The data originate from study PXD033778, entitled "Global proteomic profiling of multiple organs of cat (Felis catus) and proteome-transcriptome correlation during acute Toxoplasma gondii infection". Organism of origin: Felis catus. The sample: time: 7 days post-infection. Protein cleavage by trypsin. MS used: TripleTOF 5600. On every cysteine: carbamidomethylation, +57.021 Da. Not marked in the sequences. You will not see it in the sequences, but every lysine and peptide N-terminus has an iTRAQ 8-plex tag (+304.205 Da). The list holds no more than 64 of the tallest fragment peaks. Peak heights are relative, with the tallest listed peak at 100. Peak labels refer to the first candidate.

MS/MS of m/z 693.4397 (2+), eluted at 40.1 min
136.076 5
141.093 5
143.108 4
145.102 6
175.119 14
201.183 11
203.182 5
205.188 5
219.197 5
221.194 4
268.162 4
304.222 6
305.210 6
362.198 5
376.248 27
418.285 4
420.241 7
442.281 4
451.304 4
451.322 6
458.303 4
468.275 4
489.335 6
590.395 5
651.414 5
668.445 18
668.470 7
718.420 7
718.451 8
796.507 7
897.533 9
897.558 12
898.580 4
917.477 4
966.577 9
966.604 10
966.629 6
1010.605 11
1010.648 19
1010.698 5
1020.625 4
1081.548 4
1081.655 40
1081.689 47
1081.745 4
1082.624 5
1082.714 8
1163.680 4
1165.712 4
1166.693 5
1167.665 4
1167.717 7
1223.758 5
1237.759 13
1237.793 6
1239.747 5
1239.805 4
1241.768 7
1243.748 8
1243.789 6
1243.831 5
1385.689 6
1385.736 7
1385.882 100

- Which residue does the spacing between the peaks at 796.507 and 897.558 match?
  For a gap of 101.051, the match is threonine (T), with residue mass 101.048.

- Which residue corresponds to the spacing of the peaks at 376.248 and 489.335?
  Spacing 113.087 -> leucine or isoleucine (L/I), residue mass 113.084.

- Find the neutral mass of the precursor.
  The calculation (m/z − 1.00728) × 2 returns 1384.865 Da.

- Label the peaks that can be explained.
  1385.882,p
1081.655,b8-NH3
376.248,b1
1010.648,y9
668.445,y6
175.119,y1
897.558,y8
718.451,b4
796.507,y7
489.335,b2
651.414,y6-NH3
458.303,y4

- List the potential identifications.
  ALTQPLGLLR (confident)